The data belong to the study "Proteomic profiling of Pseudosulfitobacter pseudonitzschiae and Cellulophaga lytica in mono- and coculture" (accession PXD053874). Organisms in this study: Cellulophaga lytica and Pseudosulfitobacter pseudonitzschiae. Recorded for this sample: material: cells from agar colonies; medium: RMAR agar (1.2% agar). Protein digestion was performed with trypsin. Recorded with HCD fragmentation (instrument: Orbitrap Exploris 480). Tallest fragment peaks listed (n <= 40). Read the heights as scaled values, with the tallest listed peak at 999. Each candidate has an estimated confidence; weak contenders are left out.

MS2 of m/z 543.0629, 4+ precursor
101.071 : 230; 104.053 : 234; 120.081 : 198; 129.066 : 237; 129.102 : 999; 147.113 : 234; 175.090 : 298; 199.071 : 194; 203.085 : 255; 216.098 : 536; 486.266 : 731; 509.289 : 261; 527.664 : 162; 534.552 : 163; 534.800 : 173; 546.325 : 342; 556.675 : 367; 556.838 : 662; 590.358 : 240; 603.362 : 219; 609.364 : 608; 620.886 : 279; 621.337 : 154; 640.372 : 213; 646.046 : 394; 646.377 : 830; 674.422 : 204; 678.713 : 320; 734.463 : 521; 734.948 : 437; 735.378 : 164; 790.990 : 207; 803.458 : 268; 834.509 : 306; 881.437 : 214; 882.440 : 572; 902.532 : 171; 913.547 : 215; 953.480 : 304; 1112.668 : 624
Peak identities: 147.113 = y1 +K; 546.325 = y5; 674.422 = y6 +K; 803.458 = y7 +E; 902.532 = y8 +V; 1112.668 = y10 +PI; 556.838 = y10(2+); 620.886 = y11(2+) +K; 790.990 = y14(2+) +INL; 527.664 = y14(3+); 834.509 = y15(2+) +S; 556.675 = y15(3+); 590.358 = y16(3+) +T; 913.547 = y17(2+) +G; 609.364 = y17(3+); 216.098 = b2 +TN; 129.102 = y1-H2O; 199.071 = b2-NH3; 101.071 = imm(Q)
Match: TNQGTSINLKPIVEKGDKVK [0.99]
Modifications: none
Precursor error: +2.8 ppm
Backbone bonds with an ion: 12 of 19
Neutral mass: 2168.222 Da
Residues whose order the peaks leave open: T1-N2, I7-L9, P11-I12, G16-V19